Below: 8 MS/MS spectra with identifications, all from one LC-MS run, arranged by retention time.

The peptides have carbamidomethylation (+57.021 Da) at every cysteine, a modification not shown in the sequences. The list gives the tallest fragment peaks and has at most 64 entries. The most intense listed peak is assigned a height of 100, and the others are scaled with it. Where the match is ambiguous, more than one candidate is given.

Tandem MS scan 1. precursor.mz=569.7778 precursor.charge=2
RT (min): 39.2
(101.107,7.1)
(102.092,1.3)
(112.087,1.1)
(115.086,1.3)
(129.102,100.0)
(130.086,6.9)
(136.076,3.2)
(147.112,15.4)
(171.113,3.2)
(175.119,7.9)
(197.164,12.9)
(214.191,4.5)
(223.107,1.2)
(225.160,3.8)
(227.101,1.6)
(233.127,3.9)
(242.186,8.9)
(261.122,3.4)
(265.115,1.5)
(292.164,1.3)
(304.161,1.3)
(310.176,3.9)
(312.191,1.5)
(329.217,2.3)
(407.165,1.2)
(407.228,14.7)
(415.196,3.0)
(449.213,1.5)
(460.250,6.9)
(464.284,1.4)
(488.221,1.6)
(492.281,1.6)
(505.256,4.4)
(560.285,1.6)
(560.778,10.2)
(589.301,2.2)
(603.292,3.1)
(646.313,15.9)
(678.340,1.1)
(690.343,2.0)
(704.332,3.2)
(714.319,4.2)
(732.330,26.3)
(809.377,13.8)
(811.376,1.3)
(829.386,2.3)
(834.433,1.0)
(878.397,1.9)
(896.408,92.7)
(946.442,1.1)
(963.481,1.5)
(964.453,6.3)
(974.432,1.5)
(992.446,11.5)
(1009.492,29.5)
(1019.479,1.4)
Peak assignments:
* 101.107 = imm K
* 112.087 = imm R-NH3
* 129.102 = y1-H2O
* 130.086 = y1-NH3
* 136.076 = imm Y
* 147.112 = y1
* 265.115 = a2
* 292.164 = y2-H2O
* 310.176 = y2
* 407.228 = y3
* 415.196 = b7++
* 449.213 = b3
* 488.221 = b4-H2O
* 505.256 = y8++
* 560.778 = precursor-H2O++
* 603.292 = b5
* 690.343 = y6
* 704.332 = a6
* 714.319 = b6-H2O
* 732.330 = b6
* 811.376 = b7-H2O
* 829.386 = b7
* 964.453 = a8
* 974.432 = b8-H2O
* 992.446 = b8
Candidate: EYRGPEPYK
Est. probability: 99%
Modified residues: none | Molecular formula: C52H75N13O16 | Measured neutral mass: 1137.541 Da
Probable co-eluting peptide: KISYGEGVER, 2+, precursor 569.30. Ions: y1 175.119, b2 242.186, y2 304.161, b3 329.217, y4 460.250, b4 492.281, y6 646.313, b6 678.340, y7 809.377, b8 834.433, y8 896.408, b9 963.481, y9 1009.492

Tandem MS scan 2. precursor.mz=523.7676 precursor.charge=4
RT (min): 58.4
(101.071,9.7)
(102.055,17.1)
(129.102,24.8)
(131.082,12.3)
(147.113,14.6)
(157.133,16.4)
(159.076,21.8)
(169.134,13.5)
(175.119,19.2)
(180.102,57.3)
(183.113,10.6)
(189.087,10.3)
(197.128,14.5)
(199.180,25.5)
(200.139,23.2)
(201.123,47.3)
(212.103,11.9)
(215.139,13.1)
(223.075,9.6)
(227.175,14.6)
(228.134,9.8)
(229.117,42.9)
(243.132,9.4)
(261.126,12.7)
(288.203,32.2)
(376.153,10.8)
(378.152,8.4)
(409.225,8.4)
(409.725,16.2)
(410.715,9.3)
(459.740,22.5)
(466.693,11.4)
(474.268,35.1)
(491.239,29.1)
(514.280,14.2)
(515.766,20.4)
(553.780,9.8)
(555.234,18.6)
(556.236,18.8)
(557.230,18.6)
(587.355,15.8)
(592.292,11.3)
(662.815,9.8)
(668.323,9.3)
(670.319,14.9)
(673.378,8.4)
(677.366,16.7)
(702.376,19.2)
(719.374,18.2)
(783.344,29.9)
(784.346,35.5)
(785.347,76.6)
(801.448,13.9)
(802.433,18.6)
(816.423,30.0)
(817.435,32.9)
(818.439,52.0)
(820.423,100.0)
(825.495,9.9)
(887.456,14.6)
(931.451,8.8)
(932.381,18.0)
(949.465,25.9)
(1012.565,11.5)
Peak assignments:
* 101.071 = imm Q
* 102.055 = imm E
* 175.119 = y1
* 199.180 = a2
* 227.175 = b2
* 288.203 = y2
* 553.780 = y10++
* 662.815 = y12++
* 801.448 = y7
Candidate: IIVAGGQESMSM[Oxidation]APHAAHLR
Est. probability: 85%
Modified residues: oxidation on M12 | Molecular formula: C88H146N28O27S2 | Measured neutral mass: 2091.041 Da
Probable co-eluting peptide: ASANDIADLR, 2+, precursor 523.27. Ions: b2 159.076, y4 474.268, y5 587.355, y6 702.376, y7 816.423, y8 887.456

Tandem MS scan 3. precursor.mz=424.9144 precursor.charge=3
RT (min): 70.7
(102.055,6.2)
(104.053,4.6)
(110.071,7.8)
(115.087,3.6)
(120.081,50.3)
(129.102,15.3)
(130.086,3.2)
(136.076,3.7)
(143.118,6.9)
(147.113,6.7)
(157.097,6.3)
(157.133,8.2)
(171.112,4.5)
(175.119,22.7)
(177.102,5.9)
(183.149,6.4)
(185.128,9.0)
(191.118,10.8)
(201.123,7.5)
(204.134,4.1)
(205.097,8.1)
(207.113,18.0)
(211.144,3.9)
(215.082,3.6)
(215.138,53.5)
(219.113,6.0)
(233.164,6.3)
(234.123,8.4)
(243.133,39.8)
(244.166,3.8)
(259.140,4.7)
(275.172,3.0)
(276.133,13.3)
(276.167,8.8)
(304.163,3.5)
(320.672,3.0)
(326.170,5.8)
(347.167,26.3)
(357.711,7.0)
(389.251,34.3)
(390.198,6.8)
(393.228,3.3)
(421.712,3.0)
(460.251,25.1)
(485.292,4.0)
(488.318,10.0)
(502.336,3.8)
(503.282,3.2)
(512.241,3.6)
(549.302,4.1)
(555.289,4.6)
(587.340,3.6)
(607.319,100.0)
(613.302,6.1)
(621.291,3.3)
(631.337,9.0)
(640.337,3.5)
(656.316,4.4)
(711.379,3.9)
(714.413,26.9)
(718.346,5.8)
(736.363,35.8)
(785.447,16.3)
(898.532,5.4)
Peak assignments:
* 120.081 = imm F
* 129.102 = a2
* 130.086 = y1-NH3
* 147.113 = y1
* 157.097 = b2
* 204.134 = y2
* 276.133 = int(GFA)
* 276.167 = a3
* 304.163 = b3
* 357.711 = y7++
* 393.228 = y8++
* 485.292 = y10++
* 502.336 = y5
* 587.340 = y12++
* 714.413 = y7
* 785.447 = y8
* 898.532 = y9
Candidate: VGFALAPDKGLGK
Est. probability: 99%
Modified residues: none | Molecular formula: C59H97N15O16 | Measured neutral mass: 1271.721 Da

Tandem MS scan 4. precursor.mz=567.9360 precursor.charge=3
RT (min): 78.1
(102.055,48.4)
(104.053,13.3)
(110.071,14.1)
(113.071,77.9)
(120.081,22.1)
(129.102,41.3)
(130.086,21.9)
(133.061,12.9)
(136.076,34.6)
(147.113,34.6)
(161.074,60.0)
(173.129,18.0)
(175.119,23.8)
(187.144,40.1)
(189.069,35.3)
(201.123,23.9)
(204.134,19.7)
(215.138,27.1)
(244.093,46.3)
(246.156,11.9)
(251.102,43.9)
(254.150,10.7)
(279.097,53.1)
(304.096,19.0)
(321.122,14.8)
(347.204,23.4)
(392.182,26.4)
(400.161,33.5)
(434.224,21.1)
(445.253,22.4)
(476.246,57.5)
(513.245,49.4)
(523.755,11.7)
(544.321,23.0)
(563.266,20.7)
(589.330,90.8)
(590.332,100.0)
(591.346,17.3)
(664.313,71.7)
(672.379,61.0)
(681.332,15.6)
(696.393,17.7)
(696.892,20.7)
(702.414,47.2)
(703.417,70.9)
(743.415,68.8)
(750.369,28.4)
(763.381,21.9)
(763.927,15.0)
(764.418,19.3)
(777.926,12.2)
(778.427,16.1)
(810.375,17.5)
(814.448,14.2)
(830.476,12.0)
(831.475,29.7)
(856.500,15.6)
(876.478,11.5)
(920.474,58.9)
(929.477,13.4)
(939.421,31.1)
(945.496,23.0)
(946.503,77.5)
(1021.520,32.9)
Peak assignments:
* 102.055 = imm E
* 110.071 = imm H
* 120.081 = imm F
* 129.102 = y1-H2O
* 130.086 = y1-NH3
* 147.113 = y1
* 204.134 = y2
* 400.161 = b3
* 434.224 = y4
* 513.245 = b4
* 563.266 = y5
* 664.313 = y6
* 681.332 = b6
* 763.381 = y7
* 810.375 = b7
* 939.421 = b8
Candidate: DFHIPAEEVTETEGK
Est. probability: 99%
Modified residues: none | Molecular formula: C74H112N18O28 | Measured neutral mass: 1700.786 Da
Probable co-eluting peptide: GMDQLLETAR, 2+, precursor 567.28. Ions: y1 175.119, b2 189.069, y2 246.156, b3 304.096, y3 347.204, y4 476.246, y5 589.330, y6 702.414, y7 830.476, y8 945.496

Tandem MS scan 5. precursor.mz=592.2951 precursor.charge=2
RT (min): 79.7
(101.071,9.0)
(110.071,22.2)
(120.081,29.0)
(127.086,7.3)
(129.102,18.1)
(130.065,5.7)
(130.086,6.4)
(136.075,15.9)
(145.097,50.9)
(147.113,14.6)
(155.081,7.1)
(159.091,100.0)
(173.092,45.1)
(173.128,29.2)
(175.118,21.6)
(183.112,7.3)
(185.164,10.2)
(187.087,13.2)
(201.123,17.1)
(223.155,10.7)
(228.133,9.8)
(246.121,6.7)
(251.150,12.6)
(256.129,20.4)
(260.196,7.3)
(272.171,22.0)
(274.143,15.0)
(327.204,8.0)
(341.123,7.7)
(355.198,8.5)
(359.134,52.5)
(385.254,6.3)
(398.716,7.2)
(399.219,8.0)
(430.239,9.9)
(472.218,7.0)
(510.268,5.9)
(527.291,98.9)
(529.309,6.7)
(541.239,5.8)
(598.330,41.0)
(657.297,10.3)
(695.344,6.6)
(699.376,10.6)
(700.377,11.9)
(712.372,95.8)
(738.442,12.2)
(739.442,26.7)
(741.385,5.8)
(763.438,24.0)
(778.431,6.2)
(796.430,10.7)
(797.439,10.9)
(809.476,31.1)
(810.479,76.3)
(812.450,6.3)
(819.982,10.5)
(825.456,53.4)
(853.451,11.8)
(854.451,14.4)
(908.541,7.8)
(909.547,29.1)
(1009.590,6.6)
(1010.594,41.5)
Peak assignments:
* 159.091 = imm W
* 175.118 = y1
* 256.129 = int(PGT)
* 341.123 = b3-H2O
* 359.134 = b3
* 430.239 = y4
* 472.218 = b4
* 510.268 = y5-NH3
* 527.291 = y5
* 598.330 = y6
* 657.297 = b6
* 695.344 = y7-NH3
* 712.372 = y7
* 825.456 = y8
Candidate: DGWLNAPPGTR
Est. probability: 99%
Modified residues: none | Molecular formula: C52H78N16O16 | Measured neutral mass: 1182.576 Da
Probable co-eluting peptide: TATVAYTTLLK, 2+, precursor 591.34. Ions: y1 147.113, b2 173.092, y2 260.196, y6 738.442, y7 809.476, y8 908.541, y9 1009.590

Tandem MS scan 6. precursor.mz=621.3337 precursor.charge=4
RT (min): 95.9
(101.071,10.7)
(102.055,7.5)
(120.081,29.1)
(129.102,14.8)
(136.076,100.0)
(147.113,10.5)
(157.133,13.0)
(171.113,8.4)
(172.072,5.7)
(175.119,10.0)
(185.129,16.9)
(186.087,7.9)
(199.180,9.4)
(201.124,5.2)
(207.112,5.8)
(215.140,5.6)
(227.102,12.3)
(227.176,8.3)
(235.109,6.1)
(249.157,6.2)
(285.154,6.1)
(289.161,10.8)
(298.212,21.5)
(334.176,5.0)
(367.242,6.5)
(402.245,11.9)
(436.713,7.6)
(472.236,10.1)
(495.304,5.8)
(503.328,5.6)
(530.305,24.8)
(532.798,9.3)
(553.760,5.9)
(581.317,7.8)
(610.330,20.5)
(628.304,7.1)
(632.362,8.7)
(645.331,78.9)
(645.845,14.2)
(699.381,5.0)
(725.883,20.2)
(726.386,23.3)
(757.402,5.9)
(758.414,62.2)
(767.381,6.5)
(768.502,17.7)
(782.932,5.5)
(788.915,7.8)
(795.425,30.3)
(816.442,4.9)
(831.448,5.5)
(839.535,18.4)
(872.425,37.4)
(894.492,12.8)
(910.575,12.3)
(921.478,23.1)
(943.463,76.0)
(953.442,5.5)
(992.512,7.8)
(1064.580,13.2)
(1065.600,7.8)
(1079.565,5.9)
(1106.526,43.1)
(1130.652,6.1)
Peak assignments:
* 101.071 = imm Q
* 102.055 = imm E
* 129.102 = y1-H2O
* 136.076 = imm Y
* 147.113 = y1
* 215.140 = y4-NH3++
* 285.154 = int(GQV)
* 532.798 = b9++
* 581.317 = b10++
* 632.362 = y6
* 645.845 = b11++
* 795.425 = y7
* 894.492 = y8
* 1064.580 = b9
* 1079.565 = y10
Candidate: KWIHSIVAEPEIGQVYEGTVVK
Est. probability: 90%
Modified residues: none | Molecular formula: C115H180N28O33 | Measured neutral mass: 2481.306 Da
Probable co-eluting peptide: RPIQDFDAYLDQLNR, 3+, precursor 621.98. Ions: y1 175.119, y2 289.161, b3 367.242, y3 402.245, b4 495.304, y4 530.305, b5 610.330, y5 645.331, b6 757.402, y6 758.414, b7 872.425, y7 921.478, b8 943.463, y8 992.512, b9 1106.526

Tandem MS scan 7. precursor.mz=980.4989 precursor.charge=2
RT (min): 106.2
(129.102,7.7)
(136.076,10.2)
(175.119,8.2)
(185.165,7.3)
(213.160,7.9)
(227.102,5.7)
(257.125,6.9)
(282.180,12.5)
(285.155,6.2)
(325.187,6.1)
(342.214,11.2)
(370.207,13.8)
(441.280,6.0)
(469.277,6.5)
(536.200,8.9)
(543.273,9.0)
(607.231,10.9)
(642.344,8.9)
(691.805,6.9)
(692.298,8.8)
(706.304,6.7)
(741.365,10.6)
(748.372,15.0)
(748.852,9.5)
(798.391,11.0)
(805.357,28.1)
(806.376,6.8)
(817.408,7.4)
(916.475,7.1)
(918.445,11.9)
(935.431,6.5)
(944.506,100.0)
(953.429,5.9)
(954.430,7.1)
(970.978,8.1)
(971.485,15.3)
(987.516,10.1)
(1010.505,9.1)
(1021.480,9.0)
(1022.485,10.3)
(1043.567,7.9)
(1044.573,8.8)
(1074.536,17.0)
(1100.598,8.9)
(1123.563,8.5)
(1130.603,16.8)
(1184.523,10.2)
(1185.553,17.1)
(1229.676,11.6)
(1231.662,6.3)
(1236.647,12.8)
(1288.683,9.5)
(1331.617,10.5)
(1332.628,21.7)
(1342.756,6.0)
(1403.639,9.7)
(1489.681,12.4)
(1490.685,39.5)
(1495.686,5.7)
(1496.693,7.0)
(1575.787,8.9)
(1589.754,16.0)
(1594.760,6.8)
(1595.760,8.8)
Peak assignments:
* 175.119 = y1
* 741.365 = y8-CH4SO
* 805.357 = y8
* 918.445 = y9
* 1074.536 = y11
Candidate: FGQPEITLGVIPGM[Oxidation]GGSQR
Est. probability: 90%
Modified residues: oxidation on M14 | Molecular formula: C85H138N24O27S | Measured neutral mass: 1958.983 Da

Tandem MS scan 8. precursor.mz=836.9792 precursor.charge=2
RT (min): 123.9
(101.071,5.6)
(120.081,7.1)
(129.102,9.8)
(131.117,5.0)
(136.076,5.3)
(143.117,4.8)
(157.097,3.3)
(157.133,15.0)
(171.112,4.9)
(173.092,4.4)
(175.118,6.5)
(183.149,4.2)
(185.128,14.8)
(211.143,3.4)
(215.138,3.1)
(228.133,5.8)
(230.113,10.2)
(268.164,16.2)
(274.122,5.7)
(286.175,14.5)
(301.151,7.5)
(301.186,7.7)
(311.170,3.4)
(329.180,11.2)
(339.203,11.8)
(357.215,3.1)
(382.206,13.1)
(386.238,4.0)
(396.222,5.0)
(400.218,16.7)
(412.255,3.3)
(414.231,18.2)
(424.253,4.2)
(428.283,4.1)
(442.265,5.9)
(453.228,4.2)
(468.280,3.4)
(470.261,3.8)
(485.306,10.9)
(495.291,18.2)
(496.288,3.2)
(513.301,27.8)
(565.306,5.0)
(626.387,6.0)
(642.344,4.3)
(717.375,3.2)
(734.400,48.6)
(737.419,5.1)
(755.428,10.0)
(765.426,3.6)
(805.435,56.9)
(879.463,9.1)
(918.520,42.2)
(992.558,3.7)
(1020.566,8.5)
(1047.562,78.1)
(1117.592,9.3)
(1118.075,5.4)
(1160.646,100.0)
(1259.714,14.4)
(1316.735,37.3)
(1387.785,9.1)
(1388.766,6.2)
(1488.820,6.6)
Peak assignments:
* 120.081 = imm F
* 129.102 = int(GV-CO)
* 157.097 = int(GV)
* 157.133 = a2
* 173.092 = int(TA)
* 175.118 = y1
* 183.149 = int(PL-CO)
* 185.128 = b2
* 211.143 = int(PL)
* 215.138 = int(IT)
* 228.133 = int(AGV)
* 230.113 = int(TAG)
* 268.164 = b3-H2O
* 286.175 = b3
* 329.180 = int(TAGV)
* 339.203 = b4-H2O
* 357.215 = b4
* 386.238 = a5
* 396.222 = b5-H2O
* 414.231 = b5
* 453.228 = y3
* 485.306 = a6
* 495.291 = b6-H2O
* 513.301 = b6
* 626.387 = b7
* 717.375 = y6-NH3
* 734.400 = y6
* 737.419 = b8-H2O
* 755.428 = b8
* 805.435 = y7
* 918.520 = y8
* 1047.562 = y9
* 1160.646 = y10
* 1259.714 = y11
* 1316.735 = y12
* 1488.820 = y14
Candidate: AITAGVIEIAPLAFMR
Est. probability: 99%
Modified residues: none | Molecular formula: C77H129N19O20S | Measured neutral mass: 1671.944 Da

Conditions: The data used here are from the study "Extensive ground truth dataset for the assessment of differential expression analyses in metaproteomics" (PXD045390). For digestion, trypsin was used. Acquired on Orbitrap Exploris 480 with HCD.